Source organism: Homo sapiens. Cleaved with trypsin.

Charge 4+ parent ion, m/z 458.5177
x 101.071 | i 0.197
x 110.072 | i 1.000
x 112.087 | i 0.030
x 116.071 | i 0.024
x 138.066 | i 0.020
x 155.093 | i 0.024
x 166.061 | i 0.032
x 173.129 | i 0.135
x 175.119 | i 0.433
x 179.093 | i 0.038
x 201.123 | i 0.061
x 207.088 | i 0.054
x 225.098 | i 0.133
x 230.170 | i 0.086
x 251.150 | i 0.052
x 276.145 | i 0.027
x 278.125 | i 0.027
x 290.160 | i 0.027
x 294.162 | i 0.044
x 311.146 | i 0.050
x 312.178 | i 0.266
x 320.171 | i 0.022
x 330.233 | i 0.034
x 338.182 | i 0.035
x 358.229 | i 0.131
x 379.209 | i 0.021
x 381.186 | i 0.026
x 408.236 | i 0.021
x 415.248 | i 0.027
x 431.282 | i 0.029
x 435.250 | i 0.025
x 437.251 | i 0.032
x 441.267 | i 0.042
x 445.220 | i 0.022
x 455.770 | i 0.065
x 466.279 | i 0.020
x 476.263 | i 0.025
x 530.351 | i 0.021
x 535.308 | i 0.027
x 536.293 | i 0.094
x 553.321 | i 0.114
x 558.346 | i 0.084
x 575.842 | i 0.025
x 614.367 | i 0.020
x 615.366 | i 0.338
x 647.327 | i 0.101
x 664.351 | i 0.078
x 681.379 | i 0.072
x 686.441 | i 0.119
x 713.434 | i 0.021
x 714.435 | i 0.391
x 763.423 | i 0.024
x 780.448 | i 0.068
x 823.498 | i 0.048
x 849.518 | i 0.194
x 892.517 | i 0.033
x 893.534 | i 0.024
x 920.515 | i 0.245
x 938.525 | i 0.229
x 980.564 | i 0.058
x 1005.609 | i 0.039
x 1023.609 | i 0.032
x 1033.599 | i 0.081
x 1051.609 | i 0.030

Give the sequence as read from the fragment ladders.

Since the precursor at m/z 458.5177 has charge 4+, its neutral mass is 1830.042 Da.

y series, read from the C-terminus, starting from water plus a proton (19.018):
y1 175.119: +156.101 = R
y2 312.178: +137.059 = H
y4 553.321: +241.143 = a gap, perhaps L/I + Q
y5 681.379: +128.058 = Q
y6 780.448: +99.069 = V
y7 893.534: +113.086 = L/I
y8 980.564: +87.030 = S
End of the y ladder to MH+: 850.48 = a stretch that the mass alone does not identify

Reading from the N-terminal end, the b series starts at a proton (1.007):
b1 358.229: +357.222 = Q with the terminal +229.16
b3 558.346: +200.117 = a gap, perhaps L/I + S, or T + V
b4 615.366: +57.020 = G
b5 714.435: +99.069 = V
b7 938.525: +224.090 = a gap, perhaps H + S
b8 1051.609: +113.084 = L/I

Joining the ladders at b 714.435 and y 980.564: 137.06 = H

Partial sequence: [+229.1629]-Q<gap 200.117>GVHSLVQ<gap 241.143>HR. Read L as L or I.

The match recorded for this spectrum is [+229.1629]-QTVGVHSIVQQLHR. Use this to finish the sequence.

TV weighs 200.116, for the gap of 200.117.
QL weighs 241.143, for the gap of 241.143.
Peptide mass: 1830.043 Da (calculated).

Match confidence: 99%
Fragment ions: 101.071 -> immonium Q; 110.072 -> immonium H; 112.087 -> immonium R-NH3; 173.129 -> internal TV-CO; 175.119 -> y1; 201.123 -> internal TV; 207.088 -> internal HS-H2O; 225.098 -> internal HS; 230.170 -> cleaved tag; 251.150 -> internal LH; 312.178 -> y2; 320.171 -> internal HSI-H2O; 330.233 -> a1; 338.182 -> internal HSI; 358.229 -> b1; 379.209 -> internal QLH; 381.186 -> internal GVHS; 408.236 -> y3-NH3; 431.282 -> a2; 437.251 -> internal VHSI; 441.267 -> b2-H2O; 530.351 -> a3; 535.308 -> y4-H2O; 536.293 -> y4-NH3; 553.321 -> y4; 558.346 -> b3; 575.842 -> b9++; 615.366 -> b4; 664.351 -> y5-NH3; 681.379 -> y5; 686.441 -> a5; 714.435 -> b5; 763.423 -> y6-NH3; 780.448 -> y6; 893.534 -> y7; 920.515 -> b7-H2O; 938.525 -> b7; 980.564 -> y8; 1023.609 -> a8; 1033.599 -> b8-H2O; 1051.609 -> b8